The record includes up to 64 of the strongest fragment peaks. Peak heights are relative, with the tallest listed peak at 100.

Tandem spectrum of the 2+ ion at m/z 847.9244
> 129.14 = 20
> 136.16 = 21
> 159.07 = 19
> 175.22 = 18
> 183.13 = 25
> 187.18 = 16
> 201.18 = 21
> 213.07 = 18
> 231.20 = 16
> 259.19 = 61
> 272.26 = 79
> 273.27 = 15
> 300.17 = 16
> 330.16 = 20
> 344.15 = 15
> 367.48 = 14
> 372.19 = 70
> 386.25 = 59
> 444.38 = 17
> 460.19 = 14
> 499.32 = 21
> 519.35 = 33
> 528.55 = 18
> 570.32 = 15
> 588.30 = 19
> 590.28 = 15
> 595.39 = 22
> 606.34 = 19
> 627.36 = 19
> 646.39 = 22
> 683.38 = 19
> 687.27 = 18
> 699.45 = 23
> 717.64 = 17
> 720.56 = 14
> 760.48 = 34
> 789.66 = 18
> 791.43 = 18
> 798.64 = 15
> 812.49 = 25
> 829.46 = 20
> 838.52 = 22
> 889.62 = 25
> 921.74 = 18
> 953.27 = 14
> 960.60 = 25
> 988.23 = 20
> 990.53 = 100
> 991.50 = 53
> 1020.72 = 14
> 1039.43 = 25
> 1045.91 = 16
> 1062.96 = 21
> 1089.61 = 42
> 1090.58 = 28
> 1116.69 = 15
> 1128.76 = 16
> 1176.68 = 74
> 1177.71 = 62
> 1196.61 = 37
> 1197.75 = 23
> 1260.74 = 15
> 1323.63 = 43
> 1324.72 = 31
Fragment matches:
y1: 175.22
y2: 272.26
y3: 386.25
y4: 499.32
y5: 646.39
y6: 760.48
y7: 889.62
y8: 990.53
y9: 1089.61
y10: 1176.68
y11: 1323.63
b2: 259.19
b3: 372.19
b4: 519.35
b5: 606.34
b10: 1196.61
b5-H2O: 588.30
a2: 231.20
a3: 344.15
y8 isotope: 991.50
y9 isotope: 1090.58
y10 isotope: 1177.71
b10 isotope: 1197.75
y11 isotope: 1324.72
Rank 1: [+42.0106]-SELFSVTENFLNPR
Chance of being right: 85%
Other contenders: none of these, 15%
Formula: C76H115N19O25; Calculated monoisotopic mass: 1693.8312 Da; Error: +1.8 ppm; Share of listed intensity explained: 57%; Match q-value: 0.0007; Observed mass: 1693.834 Da

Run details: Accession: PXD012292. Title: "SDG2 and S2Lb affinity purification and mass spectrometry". Sample organism: Arabidopsis thaliana. Sample details: material: seedlings; time: 10 days old. Digestion: trypsin. The mass spectrometer was Orbitrap Fusion. Low-resolution MS/MS; allow 0.5 m/z on fragment masses.